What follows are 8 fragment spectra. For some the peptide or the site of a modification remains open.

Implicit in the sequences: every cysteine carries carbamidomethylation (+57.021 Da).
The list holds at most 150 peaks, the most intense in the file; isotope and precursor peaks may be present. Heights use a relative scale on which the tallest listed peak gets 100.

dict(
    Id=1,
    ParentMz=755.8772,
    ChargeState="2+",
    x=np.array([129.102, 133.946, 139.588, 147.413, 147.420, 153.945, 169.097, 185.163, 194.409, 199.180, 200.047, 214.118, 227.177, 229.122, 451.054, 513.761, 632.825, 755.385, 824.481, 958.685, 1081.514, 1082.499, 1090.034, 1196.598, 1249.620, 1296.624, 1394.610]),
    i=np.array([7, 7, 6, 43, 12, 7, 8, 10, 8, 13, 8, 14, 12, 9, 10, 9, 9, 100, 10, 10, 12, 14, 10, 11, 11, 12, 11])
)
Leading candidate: no peptide assigned

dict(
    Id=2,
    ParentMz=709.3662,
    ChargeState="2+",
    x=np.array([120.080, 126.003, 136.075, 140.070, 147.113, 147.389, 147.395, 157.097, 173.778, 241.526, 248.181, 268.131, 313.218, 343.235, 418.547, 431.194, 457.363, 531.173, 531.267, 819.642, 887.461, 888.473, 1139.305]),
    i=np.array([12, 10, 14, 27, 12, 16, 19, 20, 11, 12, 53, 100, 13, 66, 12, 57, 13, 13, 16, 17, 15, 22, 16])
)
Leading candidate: unknown

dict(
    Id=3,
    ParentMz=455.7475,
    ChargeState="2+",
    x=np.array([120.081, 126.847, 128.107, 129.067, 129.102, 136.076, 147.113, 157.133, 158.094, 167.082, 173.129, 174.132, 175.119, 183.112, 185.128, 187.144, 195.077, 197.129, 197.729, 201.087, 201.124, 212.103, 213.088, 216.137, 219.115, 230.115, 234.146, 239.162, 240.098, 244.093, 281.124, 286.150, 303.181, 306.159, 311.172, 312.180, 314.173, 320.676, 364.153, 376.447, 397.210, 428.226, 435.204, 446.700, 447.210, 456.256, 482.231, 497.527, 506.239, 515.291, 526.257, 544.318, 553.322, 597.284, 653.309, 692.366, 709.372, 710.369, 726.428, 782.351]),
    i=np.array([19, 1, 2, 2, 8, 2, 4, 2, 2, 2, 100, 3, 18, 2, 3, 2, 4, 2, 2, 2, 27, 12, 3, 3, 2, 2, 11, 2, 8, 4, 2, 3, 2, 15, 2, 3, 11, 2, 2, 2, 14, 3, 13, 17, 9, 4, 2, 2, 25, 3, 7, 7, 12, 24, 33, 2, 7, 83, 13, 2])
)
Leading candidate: TVLAEYSK
How sure: 0.95
Could also be: none
Modifications: none
Chemical formula: C41H67N9O14
Monoisotopic mass: 909.4807 Da
Precursor error: -0.3 ppm
Matched intensity: 54%
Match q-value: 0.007
Peak identities:
  129.102 y1-H2O
  136.076 imm. Y
  147.113 y1
  157.133 internal LA-CO
  173.129 a2
  174.132 a2 M+1
  183.112 b2-H2O
  185.128 internal LA
  201.087 internal AE
  201.124 b2
  216.137 y2-H2O
  234.146 y2
  314.173 internal LAE
  364.153 internal AEY
  397.210 y3
  526.257 y4
  597.284 y5
  692.366 y6-H2O
  710.369 y6

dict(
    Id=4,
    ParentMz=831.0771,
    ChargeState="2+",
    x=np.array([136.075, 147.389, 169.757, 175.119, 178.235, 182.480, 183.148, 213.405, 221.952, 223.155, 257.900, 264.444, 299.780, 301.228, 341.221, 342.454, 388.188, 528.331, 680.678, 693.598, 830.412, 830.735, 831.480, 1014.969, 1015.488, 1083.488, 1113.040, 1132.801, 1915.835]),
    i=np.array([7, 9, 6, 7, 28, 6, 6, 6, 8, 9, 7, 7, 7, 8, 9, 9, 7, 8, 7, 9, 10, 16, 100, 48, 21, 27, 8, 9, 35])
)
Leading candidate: unknown

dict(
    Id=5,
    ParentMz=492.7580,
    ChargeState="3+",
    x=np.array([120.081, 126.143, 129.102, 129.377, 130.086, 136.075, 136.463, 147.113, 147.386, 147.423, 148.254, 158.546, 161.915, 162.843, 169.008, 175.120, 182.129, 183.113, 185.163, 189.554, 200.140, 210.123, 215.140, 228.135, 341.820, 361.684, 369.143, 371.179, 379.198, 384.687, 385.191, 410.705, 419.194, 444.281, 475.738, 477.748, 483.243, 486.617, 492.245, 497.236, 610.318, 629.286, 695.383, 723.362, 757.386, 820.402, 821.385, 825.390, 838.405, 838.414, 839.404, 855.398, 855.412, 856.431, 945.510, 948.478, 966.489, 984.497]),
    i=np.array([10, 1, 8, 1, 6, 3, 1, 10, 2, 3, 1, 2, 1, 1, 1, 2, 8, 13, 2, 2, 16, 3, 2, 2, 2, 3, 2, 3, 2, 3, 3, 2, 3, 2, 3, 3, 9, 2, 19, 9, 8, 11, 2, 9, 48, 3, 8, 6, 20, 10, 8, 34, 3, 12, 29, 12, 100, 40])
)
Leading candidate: no confident match

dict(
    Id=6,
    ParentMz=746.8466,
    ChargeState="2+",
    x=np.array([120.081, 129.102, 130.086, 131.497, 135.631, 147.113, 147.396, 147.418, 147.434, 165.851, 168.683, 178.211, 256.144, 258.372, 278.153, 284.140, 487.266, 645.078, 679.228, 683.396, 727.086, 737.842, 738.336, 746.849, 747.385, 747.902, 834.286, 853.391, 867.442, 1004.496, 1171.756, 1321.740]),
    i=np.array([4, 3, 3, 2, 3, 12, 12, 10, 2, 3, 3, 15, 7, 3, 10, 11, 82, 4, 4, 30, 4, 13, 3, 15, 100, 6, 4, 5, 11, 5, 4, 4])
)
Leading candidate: EGGGSTHNLQSFMK
How sure: 0.90
Could also be: none
Modifications: none
Chemical formula: C62H97N19O22S
Monoisotopic mass: 1491.6776 Da
Precursor error: +0.7 ppm
Matched intensity: 19%
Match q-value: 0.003
Peak identities:
  120.081 imm. F
  129.102 y1-H2O
  130.086 y1-NH3
  147.113 y1
  278.153 y2
  737.842 precursor-H2O 2+
  746.849 precursor 2+
  867.442 y7
  1004.496 y8

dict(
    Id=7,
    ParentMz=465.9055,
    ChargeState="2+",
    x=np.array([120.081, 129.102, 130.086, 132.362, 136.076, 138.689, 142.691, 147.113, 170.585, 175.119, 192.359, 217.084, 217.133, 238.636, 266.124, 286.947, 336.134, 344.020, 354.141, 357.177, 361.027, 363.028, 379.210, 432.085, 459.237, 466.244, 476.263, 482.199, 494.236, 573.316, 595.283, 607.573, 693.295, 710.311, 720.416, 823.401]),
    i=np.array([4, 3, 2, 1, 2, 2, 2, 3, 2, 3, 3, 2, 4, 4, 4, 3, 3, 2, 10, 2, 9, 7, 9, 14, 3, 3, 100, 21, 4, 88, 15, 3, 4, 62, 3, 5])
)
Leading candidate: no peptide assigned

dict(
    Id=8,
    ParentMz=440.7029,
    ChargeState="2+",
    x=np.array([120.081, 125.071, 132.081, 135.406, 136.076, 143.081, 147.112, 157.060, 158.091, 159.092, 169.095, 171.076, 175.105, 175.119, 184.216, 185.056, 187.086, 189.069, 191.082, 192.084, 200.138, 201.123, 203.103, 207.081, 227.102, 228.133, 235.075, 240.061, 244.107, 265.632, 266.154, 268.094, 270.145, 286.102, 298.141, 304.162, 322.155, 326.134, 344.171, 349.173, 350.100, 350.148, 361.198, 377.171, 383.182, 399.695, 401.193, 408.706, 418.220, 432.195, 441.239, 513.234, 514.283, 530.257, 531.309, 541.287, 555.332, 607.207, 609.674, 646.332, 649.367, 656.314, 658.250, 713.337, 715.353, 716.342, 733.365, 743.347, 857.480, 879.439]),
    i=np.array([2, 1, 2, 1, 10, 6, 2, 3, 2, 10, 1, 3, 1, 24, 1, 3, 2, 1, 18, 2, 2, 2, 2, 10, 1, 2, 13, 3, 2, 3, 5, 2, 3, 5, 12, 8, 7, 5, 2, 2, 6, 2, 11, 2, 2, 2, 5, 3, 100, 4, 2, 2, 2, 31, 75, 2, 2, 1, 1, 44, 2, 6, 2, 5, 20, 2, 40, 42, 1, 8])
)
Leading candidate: M[+15.9949]SDLGWR
How sure: 0.95
Could also be: none
Modifications: oxidation on M1
Chemical formula: C37H57N11O12S
Monoisotopic mass: 879.3909 Da
Precursor error: +0.4 ppm
Matched intensity: 63%
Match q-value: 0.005
Peak identities:
  158.091 y1-NH3
  159.092 imm. W
  171.076 b2-CH4SO
  175.119 y1
  207.081 a2
  235.075 b2
  244.107 internal GW
  266.154 y4 2+
  286.102 b3-CH4SO
  344.171 y2-NH3
  350.100 b3
  361.198 y2
  401.193 y3-NH3
  408.706 precursor-CH4SO 2+
  418.220 y3
  514.283 y4-NH3
  531.309 y4
  646.332 y5
  715.353 y6-H2O
  716.342 y6-NH3
  733.365 y6

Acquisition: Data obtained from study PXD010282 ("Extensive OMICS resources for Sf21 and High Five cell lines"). Organisms in this study: Spodoptera frugiperda and Trichoplusia ni. Protease used: trypsin. Note that fragments of known charge are reported as if singly charged.